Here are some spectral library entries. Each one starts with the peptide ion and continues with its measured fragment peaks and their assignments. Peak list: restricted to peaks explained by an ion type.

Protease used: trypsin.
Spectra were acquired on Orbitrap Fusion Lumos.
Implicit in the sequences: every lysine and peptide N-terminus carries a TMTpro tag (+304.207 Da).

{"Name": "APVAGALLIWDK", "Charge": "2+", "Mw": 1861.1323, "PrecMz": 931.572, "mz_values": [305.214, 313.184, 348.256, 376.251, 396.222, 451.319, 509.306, 544.378, 566.346, 572.372, 643.407, 700.431, 752.424, 771.467, 856.557, 865.508, 884.550, 978.594, 997.635, 1091.673, 1110.715, 1219.739, 1290.773, 1468.890, 1486.890], "intensity_values": [13, 5, 16, 100, 7, 50, 11, 6, 19, 18, 14, 5, 50, 21, 4, 26, 31, 17, 39, 8, 31, 12, 14, 6, 33], "label": ["cleaved tag", "internal AGAL", "a1", "b1", "internal PVAGA", "y1", "internal PVAGAL", "a3", "y2", "b3", "b4", "b5", "y3", "b6", "a7", "y4", "b7", "y5", "b8", "y6", "b9", "y8", "y9", "y11-H2O", "y11"]}
Confidence in the match: secure

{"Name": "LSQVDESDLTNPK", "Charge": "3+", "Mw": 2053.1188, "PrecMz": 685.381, "mz_values": [215.103, 216.097, 217.082, 245.077, 274.690, 305.215, 314.098, 332.109, 344.144, 418.299, 447.136, 451.321, 487.322, 505.331, 548.373, 605.397, 615.380, 633.390, 662.417, 704.463, 715.432, 732.458, 763.464, 830.459, 847.485, 876.548, 948.534, 976.527, 1063.561, 1160.571, 1178.587, 1291.669, 1374.706], "intensity_values": [4, 3, 3, 12, 17, 4, 5, 4, 3, 17, 4, 26, 3, 9, 100, 3, 5, 43, 12, 5, 2, 34, 11, 2, 27, 1, 2, 11, 5, 3, 30, 2, 1], "label": ["internal VD", "internal SQ", "internal ES", "internal DE", "y2++", "cleaved tag", "internal DES-H2O", "internal DES", "internal VDE", "b1", "internal DESD", "y1", "b2-H2O", "b2", "y2", "a3", "b3-H2O", "b3", "y3", "a4", "b4-NH3", "b4", "y4", "b5-NH3", "b5", "y5", "a6", "b6", "b7", "b8-H2O", "b8", "b9", "b10-H2O"]}
Confidence in the match: secure

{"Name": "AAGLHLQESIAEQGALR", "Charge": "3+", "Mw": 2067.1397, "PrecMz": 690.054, "mz_values": [242.150, 305.215, 376.253, 377.730, 416.264, 434.271, 447.288, 498.301, 504.311, 544.321, 562.822, 589.397, 597.331, 606.338, 617.397, 673.363, 726.384, 744.401, 754.455, 857.482, 944.520, 1073.556, 1184.592, 1201.617, 1314.701], "intensity_values": [7, 12, 10, 91, 6, 21, 10, 20, 23, 16, 21, 20, 12, 15, 100, 10, 6, 31, 15, 12, 44, 36, 16, 60, 27], "label": ["internal AGL", "cleaved tag", "b1", "b5++", "y4", "b6++", "b2", "b7++", "b3", "y5", "b8++", "a4", "b9-H2O++", "b9++", "b4", "y6", "y13++", "y7", "b5", "y8", "y9", "y10", "y11-NH3", "y11", "y12"]}
Confidence in the match: secure